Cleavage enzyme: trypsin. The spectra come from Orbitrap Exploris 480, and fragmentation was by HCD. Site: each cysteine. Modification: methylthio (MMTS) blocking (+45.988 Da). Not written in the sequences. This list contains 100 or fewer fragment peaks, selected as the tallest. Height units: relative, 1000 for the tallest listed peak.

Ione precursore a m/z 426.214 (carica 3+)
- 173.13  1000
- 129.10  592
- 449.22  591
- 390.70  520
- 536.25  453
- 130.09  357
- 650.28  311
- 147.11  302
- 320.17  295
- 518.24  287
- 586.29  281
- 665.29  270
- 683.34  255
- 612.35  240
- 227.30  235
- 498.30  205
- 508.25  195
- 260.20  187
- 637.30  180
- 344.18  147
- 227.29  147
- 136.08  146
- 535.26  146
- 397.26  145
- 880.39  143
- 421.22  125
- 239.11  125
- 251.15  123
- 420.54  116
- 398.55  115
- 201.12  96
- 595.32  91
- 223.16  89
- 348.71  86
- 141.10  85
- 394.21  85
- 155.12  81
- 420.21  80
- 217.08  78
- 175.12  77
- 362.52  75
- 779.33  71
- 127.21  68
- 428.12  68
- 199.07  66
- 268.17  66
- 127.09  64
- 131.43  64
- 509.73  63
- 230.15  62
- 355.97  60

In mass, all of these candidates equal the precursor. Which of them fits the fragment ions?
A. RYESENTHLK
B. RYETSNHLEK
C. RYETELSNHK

RYESENTHLK, labeled A.

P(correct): 99%
Assignments:
| m/z | ion |
|---|---|
| 147.11 | y1 |
| 260.20 | y2 |
| 397.26 | y3 |
| 498.30 | y4 |
| 612.35 | y5 |
| 320.17 | b2 |
| 449.22 | b3 |
| 536.25 | b4 |
| 665.29 | b5 |
| 779.33 | b6 |
| 880.39 | b7 |
| 129.10 | y1-H2O |
| 130.09 | y1-NH3 |
| 595.32 | y5-NH3 |
| 518.24 | b4-H2O |
| 421.22 | a3 |
| 508.25 | a4 |
| 637.30 | a5 |
| 420.21 | p-H2O³⁺ |
| 420.54 | p-NH3³⁺ |
| 199.07 | internal ES-H2O |
| 217.08 | internal ES |
| 223.16 | internal HL-CO |
| 239.11 | internal TH |
| 251.15 | internal HL |
| 136.08 | immonium Y |